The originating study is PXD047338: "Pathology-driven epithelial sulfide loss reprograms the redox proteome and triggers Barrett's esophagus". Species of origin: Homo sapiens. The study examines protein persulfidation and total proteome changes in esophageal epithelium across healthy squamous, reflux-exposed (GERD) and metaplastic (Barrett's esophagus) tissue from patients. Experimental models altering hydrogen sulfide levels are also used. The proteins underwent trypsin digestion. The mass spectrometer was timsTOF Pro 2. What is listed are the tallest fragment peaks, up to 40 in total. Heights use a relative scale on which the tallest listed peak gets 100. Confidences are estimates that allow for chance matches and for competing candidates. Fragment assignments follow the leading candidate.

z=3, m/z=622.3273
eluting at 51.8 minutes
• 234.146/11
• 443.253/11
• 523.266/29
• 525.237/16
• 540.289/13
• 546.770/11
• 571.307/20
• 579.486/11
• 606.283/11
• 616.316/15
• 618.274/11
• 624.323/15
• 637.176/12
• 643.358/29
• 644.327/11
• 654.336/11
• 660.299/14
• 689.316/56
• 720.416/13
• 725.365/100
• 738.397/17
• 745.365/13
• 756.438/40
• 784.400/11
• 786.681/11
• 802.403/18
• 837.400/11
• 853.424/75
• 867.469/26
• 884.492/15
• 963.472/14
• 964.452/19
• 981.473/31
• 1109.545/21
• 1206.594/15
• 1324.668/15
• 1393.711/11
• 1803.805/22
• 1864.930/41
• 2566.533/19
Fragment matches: 234.146 is y2 +SK | 523.266 is y5 +TTS | 624.323 is y6 +T | 725.365 is y7 +T | 853.424 is y8 +Q | 981.473 is y9 +Q | 1109.545 is y10 +Q | 643.358 is b5 | 756.438 is b6 +L | 884.492 is b7 +Q | 963.472 is y9-H2O | 964.452 is y9-NH3 | 546.770 is y10-NH3(2+) | 867.469 is b7-NH3 | 616.316 is prec-H2O(3+)
Best hit: TKWNLLQQQTTTTSSK
Est. probability: 99%
Mods: none | Explained intensity: 52% | Backbone bonds with an ion: 8 of 15 | Source protein: Keratin, type II cytoskeletal 4 (KRT4, P19013) | Protein positions: 167-182 | Protein's organism: Homo sapiens | Observed mass: 1863.960 Da | Peptide ends: one end was not made by the enzyme